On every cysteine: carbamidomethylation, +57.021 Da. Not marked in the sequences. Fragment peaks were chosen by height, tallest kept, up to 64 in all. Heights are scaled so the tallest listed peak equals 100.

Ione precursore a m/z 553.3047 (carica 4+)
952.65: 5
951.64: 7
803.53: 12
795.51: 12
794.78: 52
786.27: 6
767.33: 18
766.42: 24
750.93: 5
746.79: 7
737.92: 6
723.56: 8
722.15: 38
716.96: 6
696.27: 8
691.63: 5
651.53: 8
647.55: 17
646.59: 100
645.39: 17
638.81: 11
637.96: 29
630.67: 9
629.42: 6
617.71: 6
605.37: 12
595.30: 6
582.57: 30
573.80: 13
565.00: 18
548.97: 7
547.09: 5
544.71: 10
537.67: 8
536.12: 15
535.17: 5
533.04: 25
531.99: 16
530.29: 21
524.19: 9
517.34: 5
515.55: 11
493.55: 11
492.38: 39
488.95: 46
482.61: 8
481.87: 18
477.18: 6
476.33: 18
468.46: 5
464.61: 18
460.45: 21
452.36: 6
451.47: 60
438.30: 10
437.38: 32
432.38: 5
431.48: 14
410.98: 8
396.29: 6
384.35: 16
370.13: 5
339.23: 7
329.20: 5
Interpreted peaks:
  951.64 y8
  476.33 y8^2+
  533.04 y9^2+
  582.57 y10^2+
  646.59 y11^2+
  431.48 y11^3+
  696.27 y12^2+
  464.61 y12^3+
  803.53 y15^2+
  329.20 b3
  492.38 b4
  605.37 b5
  410.98 b8^2+
  460.45 b9^2+
  524.19 b10^2+
  630.67 b12^2+
  565.00 b11-H2O^2+
  493.55 b4 iso1
  952.65 y8 iso1
Shortlist:
- RGDYLGGTVQVIPHITNEIK (confident)
Modified residues: none; Molecular formula: C98H160N28O30; Calculated monoisotopic mass: 2209.1855 Da; Precursor mass error: +1.9 ppm; Matched intensity: 37%; Cleavages seen: 8 of 19; Protein: CTP synthase (pyrG, A0AAC9QYV7); Organism: Eubacterium limosum

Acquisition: Sample from Eubacterium limosum. Recorded for this sample: strain: ATCC 8486; material: cells; medium: defined medium with 50 mM proline betaine; treatment: growth substrate proline betaine. enzyme=trypsin. The experiment used Orbitrap Fusion as its mass spectrometer. Fragment m/z values are accurate only to about 0.5.